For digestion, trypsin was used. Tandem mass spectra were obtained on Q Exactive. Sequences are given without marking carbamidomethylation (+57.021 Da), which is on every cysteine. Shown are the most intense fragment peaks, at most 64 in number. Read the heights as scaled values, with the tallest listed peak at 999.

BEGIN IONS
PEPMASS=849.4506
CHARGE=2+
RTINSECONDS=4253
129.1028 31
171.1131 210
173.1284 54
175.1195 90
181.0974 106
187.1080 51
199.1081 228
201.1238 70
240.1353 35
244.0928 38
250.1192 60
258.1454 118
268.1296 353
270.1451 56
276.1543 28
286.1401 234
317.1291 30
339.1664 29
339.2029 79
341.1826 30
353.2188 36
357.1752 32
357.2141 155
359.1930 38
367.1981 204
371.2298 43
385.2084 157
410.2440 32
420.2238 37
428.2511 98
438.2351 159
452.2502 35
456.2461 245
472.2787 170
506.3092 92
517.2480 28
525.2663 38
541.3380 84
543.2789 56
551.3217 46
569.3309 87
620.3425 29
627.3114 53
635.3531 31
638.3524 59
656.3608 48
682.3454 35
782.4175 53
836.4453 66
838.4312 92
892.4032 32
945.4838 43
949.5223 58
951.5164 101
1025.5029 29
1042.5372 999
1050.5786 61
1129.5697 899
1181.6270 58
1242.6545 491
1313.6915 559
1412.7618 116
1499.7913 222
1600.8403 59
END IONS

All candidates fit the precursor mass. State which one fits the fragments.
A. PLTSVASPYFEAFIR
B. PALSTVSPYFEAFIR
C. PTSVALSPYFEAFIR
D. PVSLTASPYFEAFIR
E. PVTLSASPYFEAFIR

C. In terms of matched b and y ions, the counts are 10 for A, 10 for B, 18 for C, 10 for D and 10 for E.

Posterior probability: 99%
Ion assignments: 175.1195 is y1 +R, 506.3092 is y4 +AFI, 635.3531 is y5 +E, 782.4175 is y6 +F, 945.4838 is y7 +Y, 1042.5372 is y8 +P, 1129.5697 is y9 +S, 1242.6545 is y10 +L, 1313.6915 is y11 +A, 1412.7618 is y12 +V, 1499.7913 is y13 +S, 1600.8403 is y14 +T, 199.1081 is b2 +PT, 286.1401 is b3 +S, 385.2084 is b4 +V, 456.2461 is b5 +A, 569.3309 is b6 +L, 656.3608 is b7 +S, 1025.5029 is y8-NH3, 181.0974 is b2-H2O, 268.1296 is b3-H2O, 367.1981 is b4-H2O, 438.2351 is b5-H2O, 551.3217 is b6-H2O, 638.3524 is b7-H2O, 171.1131 is a2, 258.1454 is a3, 357.2141 is a4, 428.2511 is a5, 541.3380 is a6, 187.1080 is SV internal, 359.1930 is TSVA internal, 371.2298 is SVAL internal
Likely also present: SLMNAMVIGVTEGFTK, 2+, precursor 849.44. Ions: 201.1238 is b2, 452.2502 is y4, 517.2480 is b5, 682.3454 is y6, 838.4312 is y8, 951.5164 is y9, 1050.5786 is y10, 1181.6270 is y11